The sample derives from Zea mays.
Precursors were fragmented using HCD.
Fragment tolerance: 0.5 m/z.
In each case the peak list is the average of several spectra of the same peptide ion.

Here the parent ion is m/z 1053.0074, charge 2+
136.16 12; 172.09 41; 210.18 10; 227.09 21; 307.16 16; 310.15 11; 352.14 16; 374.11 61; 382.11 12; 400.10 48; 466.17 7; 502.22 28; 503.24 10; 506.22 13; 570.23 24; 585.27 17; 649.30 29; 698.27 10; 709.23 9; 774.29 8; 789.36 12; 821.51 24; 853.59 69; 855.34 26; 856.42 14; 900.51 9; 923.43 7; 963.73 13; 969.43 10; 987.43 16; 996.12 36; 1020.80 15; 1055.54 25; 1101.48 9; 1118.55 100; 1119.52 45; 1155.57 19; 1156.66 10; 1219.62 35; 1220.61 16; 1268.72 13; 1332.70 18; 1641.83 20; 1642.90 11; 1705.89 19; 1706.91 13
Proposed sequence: GGPGMPEM[Oxidation]LTPTSAIM[Oxidation]GAGLGK
Conf.: highly likely, 90%
Elemental formula: C88H149N23O30S3
Calculated monoisotopic mass: 2104.0003 Da
Backbone bonds with an ion: 8 of 21
Stretches of unproven order: P3-M5, P6-M8, P11-I15, G17-A18, G19-K22
Assigned peaks:
y4 374.11
y6 502.22
y7 649.30
y12 1118.55
y13 1219.62
y14 1332.70
y17 1705.89
y17++ 853.59
y20++ 996.12
b5 400.10
b10 987.43
y12-NH3 1101.48
b5-H2O 382.11
b10-H2O 969.43
y6 iso1 503.24
y12 iso1 1119.52
y13 iso1 1220.61
y17 iso1 1706.91